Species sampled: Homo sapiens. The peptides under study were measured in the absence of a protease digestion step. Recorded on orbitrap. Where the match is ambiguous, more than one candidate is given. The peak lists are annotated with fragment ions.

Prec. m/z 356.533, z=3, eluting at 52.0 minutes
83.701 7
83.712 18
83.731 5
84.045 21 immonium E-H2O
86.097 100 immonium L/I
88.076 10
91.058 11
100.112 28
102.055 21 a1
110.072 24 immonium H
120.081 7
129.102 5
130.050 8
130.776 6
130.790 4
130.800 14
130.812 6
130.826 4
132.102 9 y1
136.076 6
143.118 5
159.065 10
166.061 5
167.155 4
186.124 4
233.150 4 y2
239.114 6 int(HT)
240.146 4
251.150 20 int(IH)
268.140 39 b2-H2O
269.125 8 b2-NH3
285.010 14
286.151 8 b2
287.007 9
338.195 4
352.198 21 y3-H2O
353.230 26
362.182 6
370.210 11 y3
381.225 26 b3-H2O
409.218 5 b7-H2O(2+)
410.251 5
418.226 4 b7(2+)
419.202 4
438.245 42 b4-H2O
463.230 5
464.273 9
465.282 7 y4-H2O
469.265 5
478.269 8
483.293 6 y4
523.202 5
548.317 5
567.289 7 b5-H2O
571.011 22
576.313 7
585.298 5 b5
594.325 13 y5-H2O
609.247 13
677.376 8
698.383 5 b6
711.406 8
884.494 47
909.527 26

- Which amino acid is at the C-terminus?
  Leucine or isoleucine (L/I).

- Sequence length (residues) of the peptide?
  Length: 9 residues.

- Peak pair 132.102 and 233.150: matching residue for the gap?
  It works out to 101.048, which fits threonine (T) (residue mass 101.048).

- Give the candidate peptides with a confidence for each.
  ERLGEIHTL [0.99]

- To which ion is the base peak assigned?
  At m/z 86.097: immonium L/I, corresponding to the immonium ion of leucine or isoleucine.

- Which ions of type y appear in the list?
  y1, y2, y3 and y4.